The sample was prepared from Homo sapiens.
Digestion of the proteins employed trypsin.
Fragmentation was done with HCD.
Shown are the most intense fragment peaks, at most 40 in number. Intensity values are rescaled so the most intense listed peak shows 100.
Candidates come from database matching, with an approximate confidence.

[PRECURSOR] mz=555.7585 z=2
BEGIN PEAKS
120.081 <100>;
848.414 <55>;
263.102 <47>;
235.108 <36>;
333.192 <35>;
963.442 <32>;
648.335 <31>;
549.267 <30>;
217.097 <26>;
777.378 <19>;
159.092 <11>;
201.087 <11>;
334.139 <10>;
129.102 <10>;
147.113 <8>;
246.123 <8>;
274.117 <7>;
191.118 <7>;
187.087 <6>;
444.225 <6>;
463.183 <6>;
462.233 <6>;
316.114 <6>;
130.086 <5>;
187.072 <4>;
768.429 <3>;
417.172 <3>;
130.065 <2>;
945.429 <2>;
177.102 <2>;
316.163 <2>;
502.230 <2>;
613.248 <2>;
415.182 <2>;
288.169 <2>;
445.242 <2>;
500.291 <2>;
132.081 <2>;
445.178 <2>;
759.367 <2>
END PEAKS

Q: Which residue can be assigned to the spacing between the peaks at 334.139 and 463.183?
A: The separation is 129.044, consistent with glutamate (E) at residue mass 129.043.

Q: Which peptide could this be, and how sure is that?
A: FDAEVSQ[Deamidated]WK (99%)

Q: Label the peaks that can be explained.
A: 120.081 = immonium F; 129.102 = y1-H2O; 130.086 = y1-NH3; 147.113 = y1; 159.092 = immonium W; 187.072 = DA internal; 201.087 = AE internal; 235.108 = a2; 263.102 = b2; 316.114 = DAE internal; 316.163 = y2-NH3; 333.192 = y2; 334.139 = b3; 415.182 = DAEV internal; 444.225 = y3-H2O; 462.233 = y3; 463.183 = b4; 502.230 = VSQ[Deamidated]W internal; 549.267 = y4; 648.335 = y5; 759.367 = y6-H2O; 777.378 = y6; 848.414 = y7; 945.429 = y8-H2O; 963.442 = y8

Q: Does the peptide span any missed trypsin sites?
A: No, none.

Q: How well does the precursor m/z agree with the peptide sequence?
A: Theory gives m/z 555.7587; the error is then -0.4 ppm.